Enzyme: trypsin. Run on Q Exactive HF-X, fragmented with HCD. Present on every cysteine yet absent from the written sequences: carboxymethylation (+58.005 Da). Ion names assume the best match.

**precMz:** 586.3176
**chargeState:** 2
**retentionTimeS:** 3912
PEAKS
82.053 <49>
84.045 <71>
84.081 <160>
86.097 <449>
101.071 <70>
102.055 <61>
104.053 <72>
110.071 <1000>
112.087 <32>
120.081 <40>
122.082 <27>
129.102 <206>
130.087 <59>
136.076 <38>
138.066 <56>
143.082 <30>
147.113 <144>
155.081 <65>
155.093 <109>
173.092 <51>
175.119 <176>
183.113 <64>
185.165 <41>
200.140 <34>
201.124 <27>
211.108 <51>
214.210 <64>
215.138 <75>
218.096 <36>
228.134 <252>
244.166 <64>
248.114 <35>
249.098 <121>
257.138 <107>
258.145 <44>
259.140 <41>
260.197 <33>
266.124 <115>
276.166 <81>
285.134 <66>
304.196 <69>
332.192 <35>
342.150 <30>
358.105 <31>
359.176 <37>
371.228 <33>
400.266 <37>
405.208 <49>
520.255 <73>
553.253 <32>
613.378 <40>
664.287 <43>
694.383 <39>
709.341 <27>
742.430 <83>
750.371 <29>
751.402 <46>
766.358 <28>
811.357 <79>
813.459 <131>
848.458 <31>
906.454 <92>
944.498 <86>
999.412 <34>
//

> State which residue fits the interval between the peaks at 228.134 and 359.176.
Gap: 131.042 | Match: methionine (M) | Residue mass: 131.040

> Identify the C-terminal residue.
It is lysine (K).

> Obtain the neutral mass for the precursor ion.
From (m/z − 1.00728) × 2 we get 1170.621 Da.

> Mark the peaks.
Imm-E-H2O at 84.045, Imm-K-NH3 at 84.081, Imm-L/I at 86.097, Imm-E at 102.055, Imm-M at 104.053, Imm-R-NH3 at 112.087, y1-H2O at 129.102, y1-NH3 at 130.087, y1 at 147.113, a2 at 200.140, b2-NH3 at 211.108, b2 at 228.134, y2 at 244.166, b3-NH3 at 342.150, b3 at 359.176, y3 at 400.266, y5 at 613.378, y7 at 813.459, y8 at 944.498

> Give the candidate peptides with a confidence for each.
LNMAENVRPK, probability 0.99

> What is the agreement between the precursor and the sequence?
Calculated m/z: 586.3162; error: +2.3 ppm.

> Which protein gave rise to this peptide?
Carbonic anhydrase (CA4, F7ADG4, Callithrix jacchus), residues 266 to 275.

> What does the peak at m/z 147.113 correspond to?
You are looking at y1 at m/z 147.113, which corresponds to the last residue (K), charge 1+.